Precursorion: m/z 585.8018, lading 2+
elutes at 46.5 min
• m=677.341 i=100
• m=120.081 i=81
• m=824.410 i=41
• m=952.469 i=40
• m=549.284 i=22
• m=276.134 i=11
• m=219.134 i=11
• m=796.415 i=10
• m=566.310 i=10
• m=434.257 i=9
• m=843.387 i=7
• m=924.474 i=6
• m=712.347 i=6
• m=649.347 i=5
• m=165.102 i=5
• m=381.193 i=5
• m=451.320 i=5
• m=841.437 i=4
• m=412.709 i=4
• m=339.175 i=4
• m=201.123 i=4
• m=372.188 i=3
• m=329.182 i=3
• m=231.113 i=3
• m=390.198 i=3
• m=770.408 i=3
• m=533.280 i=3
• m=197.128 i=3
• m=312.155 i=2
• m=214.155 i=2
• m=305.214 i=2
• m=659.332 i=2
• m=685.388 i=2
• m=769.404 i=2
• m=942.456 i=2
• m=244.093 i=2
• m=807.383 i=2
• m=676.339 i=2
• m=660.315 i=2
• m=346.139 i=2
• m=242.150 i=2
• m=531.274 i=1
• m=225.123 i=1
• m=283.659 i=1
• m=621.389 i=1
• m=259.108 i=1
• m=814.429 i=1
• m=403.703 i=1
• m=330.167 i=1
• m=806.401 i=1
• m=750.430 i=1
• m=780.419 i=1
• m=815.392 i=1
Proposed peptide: (+304.21)-EDQFQLS [0.98]
Modifications: a TMTpro tag on the N-terminus | Elemental formula: C45[13C]7H80N10[15N]2O18 | Theoretical neutral mass: 1169.5889 Da | Precursor error: +0.1 ppm | Matched intensity: 80% | Bond coverage: 5 of 6 | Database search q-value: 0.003 | Protein match: Coatomer subunit beta (Copb1, Q9JIF7) | Termini: one end was not made by the enzyme
Fragment annotation: 120.081 is F immonium, 201.123 is y2-H2O, 214.155 is internal QL-CO, 219.134 is y2, 242.150 is internal QL, 244.093 is internal DQ, 276.134 is internal QF, 305.214 is whole tag, 329.182 is y3-H2O, 330.167 is y3-NH3, 434.257 is b1, 531.274 is b2-H2O, 549.284 is b2, 649.347 is a3, 659.332 is b3-H2O, 660.315 is b3-NH3, 677.341 is b3, 796.415 is a4, 806.401 is b4-H2O, 807.383 is b4-NH3, 824.410 is b4, 924.474 is a5, 952.469 is b5

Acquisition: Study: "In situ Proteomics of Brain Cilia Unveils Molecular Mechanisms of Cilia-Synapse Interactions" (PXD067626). Sample: Mus musculus. Sample details: extract: streptavidin-enriched biotinylated proteins; fraction: fraction 2. enzyme=trypsin. MS/MS fragmentation: HCD.